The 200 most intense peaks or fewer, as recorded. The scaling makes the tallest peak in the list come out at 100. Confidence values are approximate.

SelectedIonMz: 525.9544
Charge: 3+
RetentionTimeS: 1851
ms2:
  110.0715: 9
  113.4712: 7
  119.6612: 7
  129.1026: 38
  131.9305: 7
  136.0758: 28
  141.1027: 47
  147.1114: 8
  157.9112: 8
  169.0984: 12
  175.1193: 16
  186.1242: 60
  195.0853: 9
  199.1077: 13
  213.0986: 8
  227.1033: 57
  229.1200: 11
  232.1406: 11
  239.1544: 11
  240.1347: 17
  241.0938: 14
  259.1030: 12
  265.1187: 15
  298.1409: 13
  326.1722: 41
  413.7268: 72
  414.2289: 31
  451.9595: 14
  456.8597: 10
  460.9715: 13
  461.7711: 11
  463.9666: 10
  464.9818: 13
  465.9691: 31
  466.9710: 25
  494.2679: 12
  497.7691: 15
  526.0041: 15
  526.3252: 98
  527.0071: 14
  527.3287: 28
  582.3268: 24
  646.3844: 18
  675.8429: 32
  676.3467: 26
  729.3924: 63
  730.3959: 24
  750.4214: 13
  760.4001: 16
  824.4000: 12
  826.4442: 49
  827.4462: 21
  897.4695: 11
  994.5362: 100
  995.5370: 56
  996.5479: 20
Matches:
#1 (cam)-KAPEVPAPPKEAER 30%
Observed mass: 1574.841 Da
Peak identities:
m/z 169.0984: b3-NH3^2
m/z 175.1193: y1
m/z 186.1242: b1
m/z 199.1077: PE-CO internal
m/z 227.1033: PE internal
m/z 229.1200: EV internal
m/z 239.1544: b2-H2O
m/z 240.1347: b2-NH3
m/z 298.1409: APE internal
m/z 326.1722: PEV internal
m/z 413.7268: y7^2
m/z 414.2289: y7^2 13C
m/z 497.7691: y9^2
m/z 582.3268: b5
m/z 729.3924: y6
m/z 730.3959: y6 13C
m/z 750.4214: b7
m/z 826.4442: y7
m/z 827.4462: y7 13C
m/z 994.5362: y9
m/z 995.5370: y9 13C
m/z 996.5479: y9 13C2

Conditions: The sample was obtained from Arabidopsis thaliana. Protease used: trypsin. The instrument in this experiment was Orbitrap Fusion Lumos; ions were fragmented by HCD.